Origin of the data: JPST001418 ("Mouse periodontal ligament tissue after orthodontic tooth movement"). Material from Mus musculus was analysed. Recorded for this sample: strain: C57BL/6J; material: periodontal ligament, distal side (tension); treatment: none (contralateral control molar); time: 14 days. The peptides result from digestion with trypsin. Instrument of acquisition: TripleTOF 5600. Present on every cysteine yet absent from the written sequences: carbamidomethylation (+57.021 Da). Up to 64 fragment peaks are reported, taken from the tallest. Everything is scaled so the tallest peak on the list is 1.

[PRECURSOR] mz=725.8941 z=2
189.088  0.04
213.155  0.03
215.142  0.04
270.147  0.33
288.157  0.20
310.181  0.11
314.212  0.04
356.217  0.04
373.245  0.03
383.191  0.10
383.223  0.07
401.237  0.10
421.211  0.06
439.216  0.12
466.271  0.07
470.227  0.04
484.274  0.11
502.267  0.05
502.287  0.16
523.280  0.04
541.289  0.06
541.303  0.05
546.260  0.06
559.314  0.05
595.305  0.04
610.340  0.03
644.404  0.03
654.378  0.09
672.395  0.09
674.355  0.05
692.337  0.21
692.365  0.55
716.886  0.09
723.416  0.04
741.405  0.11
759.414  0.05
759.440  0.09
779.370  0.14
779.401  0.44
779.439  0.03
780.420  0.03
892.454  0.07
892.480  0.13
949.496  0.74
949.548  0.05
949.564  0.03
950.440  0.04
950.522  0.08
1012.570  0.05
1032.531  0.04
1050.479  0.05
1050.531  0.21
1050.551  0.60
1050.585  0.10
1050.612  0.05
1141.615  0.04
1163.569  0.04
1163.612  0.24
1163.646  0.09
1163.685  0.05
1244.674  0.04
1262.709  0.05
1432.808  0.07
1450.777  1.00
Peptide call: STVLTGLSPGVEYK (confidence 0.99)
Mods: none
Theoretical neutral mass: 1449.7715 Da
Explained intensity: 75%
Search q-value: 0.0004
Protein: Tenascin-N (Tnn, Q80Z71)
Protein positions: 583-596
Neutral mass: 1449.774 Da
Stretches of unproven order: S1-T2, G10-V11, Y13-K14
Assignments:
1450.777  prec
949.496  y9
1050.551  y10
692.365  y6
779.401  y7
270.147  b3-H2O
288.157  b3
502.287  b5
892.480  y8
439.216  y3
310.181  y2
484.274  b5-H2O
741.405  b8-H2O
401.237  b4
383.191  int(PGVE)
654.378  b7-H2O
1163.646  y11
672.395  b7
716.886  prec-H2O++
383.223  b4-H2O
421.211  y3-H2O
546.260  int(PGVEY)
1012.570  b11
759.414  b8
541.303  b6-H2O
674.355  y6-H2O
559.314  b6
1262.709  y12
595.305  y5
1032.531  y10-H2O
215.142  int(LT)
189.088  b2
1141.615  b12
1244.674  y12-H2O
644.404  a7
373.245  a4